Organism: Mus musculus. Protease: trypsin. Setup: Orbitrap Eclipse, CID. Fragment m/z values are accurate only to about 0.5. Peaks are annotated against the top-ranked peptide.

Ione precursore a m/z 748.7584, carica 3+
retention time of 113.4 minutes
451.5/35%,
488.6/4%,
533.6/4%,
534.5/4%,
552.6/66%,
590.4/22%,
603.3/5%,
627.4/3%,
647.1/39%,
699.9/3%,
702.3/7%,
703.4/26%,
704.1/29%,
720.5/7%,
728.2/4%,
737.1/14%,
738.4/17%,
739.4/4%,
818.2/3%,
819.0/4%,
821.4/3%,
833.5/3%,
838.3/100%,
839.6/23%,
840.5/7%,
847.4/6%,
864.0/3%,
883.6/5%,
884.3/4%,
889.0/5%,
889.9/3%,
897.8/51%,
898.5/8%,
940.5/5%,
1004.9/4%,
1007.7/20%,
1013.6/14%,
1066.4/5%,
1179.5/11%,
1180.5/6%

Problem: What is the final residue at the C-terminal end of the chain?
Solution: It is lysine (K).

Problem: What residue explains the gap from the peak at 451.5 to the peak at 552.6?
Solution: Gap: 101.1 | Match: threonine (T) | Residue mass: 101.0

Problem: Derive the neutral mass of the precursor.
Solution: Result 2243.253 Da; calc: (m/z − 1.00728) × 3.

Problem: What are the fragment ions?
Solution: 451.5 y1; 552.6 y2; 738.4 y3; 1066.4 b7; 1179.5 b8; 647.1 b9^2; 703.4 b10^2; 897.8 b13^2; 720.5 y3-H2O; 603.3 b3-H2O; 838.3 b12-H2O^2; 739.4 y3 iso1; 1180.5 b8 iso1

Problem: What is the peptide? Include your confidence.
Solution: [+304.2071]-QTSLDC[+57.0215]GILITWTK[+304.2071]
Match probability: 0.99

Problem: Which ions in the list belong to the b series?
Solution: b7, b8, b9, b10 and b13.

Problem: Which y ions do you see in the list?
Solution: y1, y2 and y3.

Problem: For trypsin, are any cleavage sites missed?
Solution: Zero.